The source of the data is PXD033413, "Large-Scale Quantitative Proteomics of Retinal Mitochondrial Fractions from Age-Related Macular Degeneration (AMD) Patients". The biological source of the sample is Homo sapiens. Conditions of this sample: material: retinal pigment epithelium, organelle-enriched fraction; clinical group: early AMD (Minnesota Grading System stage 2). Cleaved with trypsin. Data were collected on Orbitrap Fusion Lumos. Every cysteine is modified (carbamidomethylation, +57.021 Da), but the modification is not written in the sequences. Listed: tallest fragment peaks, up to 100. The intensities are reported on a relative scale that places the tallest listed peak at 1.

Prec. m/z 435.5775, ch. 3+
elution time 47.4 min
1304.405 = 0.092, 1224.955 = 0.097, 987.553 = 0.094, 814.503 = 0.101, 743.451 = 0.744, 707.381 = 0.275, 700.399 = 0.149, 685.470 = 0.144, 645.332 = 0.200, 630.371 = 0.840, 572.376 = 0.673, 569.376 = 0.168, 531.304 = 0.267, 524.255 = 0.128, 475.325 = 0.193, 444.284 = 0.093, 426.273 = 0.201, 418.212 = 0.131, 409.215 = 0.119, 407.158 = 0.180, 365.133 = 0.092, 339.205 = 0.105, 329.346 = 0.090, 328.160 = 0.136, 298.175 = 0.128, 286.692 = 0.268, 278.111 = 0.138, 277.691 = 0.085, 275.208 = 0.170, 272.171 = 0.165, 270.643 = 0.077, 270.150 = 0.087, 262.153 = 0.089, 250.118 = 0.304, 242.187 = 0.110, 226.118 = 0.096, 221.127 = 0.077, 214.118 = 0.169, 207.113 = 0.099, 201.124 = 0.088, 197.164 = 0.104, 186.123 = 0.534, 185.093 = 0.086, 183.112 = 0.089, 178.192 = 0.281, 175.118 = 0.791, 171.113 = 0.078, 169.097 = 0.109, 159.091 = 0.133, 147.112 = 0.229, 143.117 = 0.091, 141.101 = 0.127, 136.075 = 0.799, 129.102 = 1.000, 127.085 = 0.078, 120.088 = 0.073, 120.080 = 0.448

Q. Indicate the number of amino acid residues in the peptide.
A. It has 11 residues.

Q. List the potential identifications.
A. NVNYEIPSLKK [confident]

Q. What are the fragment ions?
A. {"y1-H2O": 129.102, "imm. Y": 136.075, "y1": 147.112, "a2": 186.123, "b2": 214.118, "y2": 275.208, "y5++": 286.692, "int(IPS)": 298.175, "b3": 328.160, "int(NYE)": 407.158, "int(PSLK)": 426.273, "y4": 475.325, "y5": 572.376, "y7": 814.503}

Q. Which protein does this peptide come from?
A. CDK5 regulatory subunit-associated protein 3 (CDK5RAP3, Q96JB5), residues 121 to 131.

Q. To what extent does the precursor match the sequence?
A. The m/z should be 435.5785 in theory, so the error is -2.2 ppm.

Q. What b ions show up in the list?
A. b2 and b3.

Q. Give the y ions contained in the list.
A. y1, y2, y4, y5 and y7.